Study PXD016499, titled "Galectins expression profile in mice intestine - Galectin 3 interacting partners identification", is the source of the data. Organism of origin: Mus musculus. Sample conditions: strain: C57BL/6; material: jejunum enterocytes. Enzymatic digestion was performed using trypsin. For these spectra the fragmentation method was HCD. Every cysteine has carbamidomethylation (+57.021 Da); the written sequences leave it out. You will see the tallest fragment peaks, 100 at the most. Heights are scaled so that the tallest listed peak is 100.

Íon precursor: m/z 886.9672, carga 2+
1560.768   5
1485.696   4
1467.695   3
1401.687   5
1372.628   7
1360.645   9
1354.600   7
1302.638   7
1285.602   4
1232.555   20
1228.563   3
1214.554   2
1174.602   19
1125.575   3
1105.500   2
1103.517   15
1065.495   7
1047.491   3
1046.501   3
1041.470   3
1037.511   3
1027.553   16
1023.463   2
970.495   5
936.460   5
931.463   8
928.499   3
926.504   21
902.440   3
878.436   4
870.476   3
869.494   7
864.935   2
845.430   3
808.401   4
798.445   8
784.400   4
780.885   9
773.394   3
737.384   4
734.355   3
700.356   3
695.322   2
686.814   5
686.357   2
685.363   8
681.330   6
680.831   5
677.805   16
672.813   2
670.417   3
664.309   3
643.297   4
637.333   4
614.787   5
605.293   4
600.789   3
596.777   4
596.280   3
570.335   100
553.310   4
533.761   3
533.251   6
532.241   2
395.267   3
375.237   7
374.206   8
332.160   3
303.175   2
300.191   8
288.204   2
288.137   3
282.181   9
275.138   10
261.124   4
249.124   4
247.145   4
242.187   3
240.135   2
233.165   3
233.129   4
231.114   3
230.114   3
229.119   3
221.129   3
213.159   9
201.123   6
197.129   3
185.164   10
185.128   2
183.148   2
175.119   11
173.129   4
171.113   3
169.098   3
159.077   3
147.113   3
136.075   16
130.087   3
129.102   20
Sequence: VISLKEGDFFFDSLR
Confidence: secure
PTMs: none; Chemical formula: C83H125N19O24; Monoisotopic mass: 1771.9145 Da; Precursor mass error: +3.0 ppm; Protein's organism: Mus musculus; Stretches of unproven order: V1-I2, F11-D12
What each peak is: 175.119 y1, 185.164 a2, 213.159 b2, 282.181 b3-H2O, 288.204 y2, 300.191 b3, 375.237 y3, 395.267 b4-H2O, 637.333 y5, 670.417 b6, 680.831 y11 2+, 681.330 y11 2+ isotope, 734.355 b13-H2O 2+, 737.384 y12 2+, 780.885 y13 2+, 784.400 y6, 878.436 p-NH3 2+, 931.463 y7, 1046.501 y8, 1103.517 y9, 1214.554 y10-H2O, 1232.555 y10, 1360.645 y11, 1467.695 b13-H2O, 1560.768 y13
Probably mixed in: YPAPEHLQEYGSIFTGALDPGLQR (3+, m/z 887.11): 261.124 b2, 332.160 b3, 570.335 y5, 685.363 y6, 798.445 y7, 808.401 b7, 926.504 y9, 936.460 b8, 1027.553 y10, 1065.495 b9, 1228.563 b10, 1485.696 b13